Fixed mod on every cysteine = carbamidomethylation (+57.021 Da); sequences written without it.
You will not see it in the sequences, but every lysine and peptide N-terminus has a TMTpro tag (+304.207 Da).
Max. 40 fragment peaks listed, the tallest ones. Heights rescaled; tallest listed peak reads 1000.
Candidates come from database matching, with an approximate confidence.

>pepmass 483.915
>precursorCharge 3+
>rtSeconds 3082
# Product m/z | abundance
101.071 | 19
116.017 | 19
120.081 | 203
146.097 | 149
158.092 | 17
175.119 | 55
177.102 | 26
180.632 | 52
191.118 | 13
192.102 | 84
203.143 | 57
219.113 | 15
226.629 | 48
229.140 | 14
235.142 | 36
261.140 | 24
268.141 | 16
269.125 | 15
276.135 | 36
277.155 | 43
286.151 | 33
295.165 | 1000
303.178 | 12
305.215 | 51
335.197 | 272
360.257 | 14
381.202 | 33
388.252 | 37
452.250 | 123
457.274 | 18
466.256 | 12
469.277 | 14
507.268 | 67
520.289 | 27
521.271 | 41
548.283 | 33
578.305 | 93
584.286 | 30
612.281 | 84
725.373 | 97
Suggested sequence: M(+15.99)CLFAGFQR
Assignment confidence: firm, 99%
PTMs: oxidation on M1
Theoretical neutral mass: 1448.7229 Da
Neutral mass: 1448.723 Da
Order not fixed by the main ion series: L3-F4, G6-F7
Labelled peaks:
175.12,y1
303.18,y2
507.27,y4
578.31,y5
452.25,b1
612.28,b2
158.09,y1-17
286.15,y2-17
548.28,b2-64
584.29,a2
725.37,p(2+)
276.14,FAG internal
101.07,imm(Q)
120.08,imm(F)
305.22,cleaved tag

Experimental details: The sample comes from Homo sapiens. HEK293 cells treated, heat-challenged (IMPRINTS-CETSA), soluble proteins digested, TMT16-labelled, pooled and fractionated offline; fractions analysed by LC-MS/MS on a Q Exactive. Sample details: strain: HEK293; material: cells; fraction: 18. The proteins underwent trypsin digestion. Mass spectrometer: Q Exactive. Fragmentation method: HCD.